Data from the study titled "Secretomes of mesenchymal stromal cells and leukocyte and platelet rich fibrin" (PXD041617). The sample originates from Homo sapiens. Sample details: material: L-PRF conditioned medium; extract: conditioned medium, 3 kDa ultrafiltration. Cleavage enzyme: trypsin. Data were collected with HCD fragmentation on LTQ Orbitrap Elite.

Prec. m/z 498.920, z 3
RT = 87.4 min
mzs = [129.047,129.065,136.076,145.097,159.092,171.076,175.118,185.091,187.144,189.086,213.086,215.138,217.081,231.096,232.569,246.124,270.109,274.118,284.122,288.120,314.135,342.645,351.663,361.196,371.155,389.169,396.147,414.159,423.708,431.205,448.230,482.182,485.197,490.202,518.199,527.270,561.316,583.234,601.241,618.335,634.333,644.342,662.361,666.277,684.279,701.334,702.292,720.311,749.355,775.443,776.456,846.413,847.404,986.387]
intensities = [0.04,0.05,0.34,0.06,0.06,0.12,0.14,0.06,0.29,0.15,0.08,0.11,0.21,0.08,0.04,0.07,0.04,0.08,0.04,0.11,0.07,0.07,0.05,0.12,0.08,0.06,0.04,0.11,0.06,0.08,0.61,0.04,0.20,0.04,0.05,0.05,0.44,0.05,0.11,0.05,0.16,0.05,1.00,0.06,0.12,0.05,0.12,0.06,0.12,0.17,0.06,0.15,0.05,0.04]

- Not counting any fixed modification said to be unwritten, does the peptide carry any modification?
  No, none.

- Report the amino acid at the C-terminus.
  Residue: arginine (R).

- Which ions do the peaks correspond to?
  175.118 is y1 +R, 361.196 is y2 +W, 448.230 is y3 +S, 561.316 is y4 +I, 662.361 is y5 +T, 775.443 is y6 +I, 217.081 is b2 +TD, 288.120 is b3 +A, 389.169 is b4 +T, 518.199 is b5 +E, 720.311 is b7 +TT, 431.205 is y3-NH3, 644.342 is y5-H2O, 270.109 is b3-H2O, 371.155 is b4-H2O, 601.241 is b6-H2O, 702.292 is b7-H2O, 189.086 is a2, 187.144 is TI-CO internal, 213.086 is TE-H2O internal, 215.138 is TI internal, 231.096 is TE internal, 246.124 is SW-CO internal, 274.118 is SW internal, 159.092 is Imm-W

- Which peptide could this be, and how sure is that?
  TDATETTITISWR, 99%

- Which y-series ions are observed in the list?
  y1, y2, y3, y4, y5 and y6.

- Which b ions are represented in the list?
  b2, b3, b4, b5 and b7.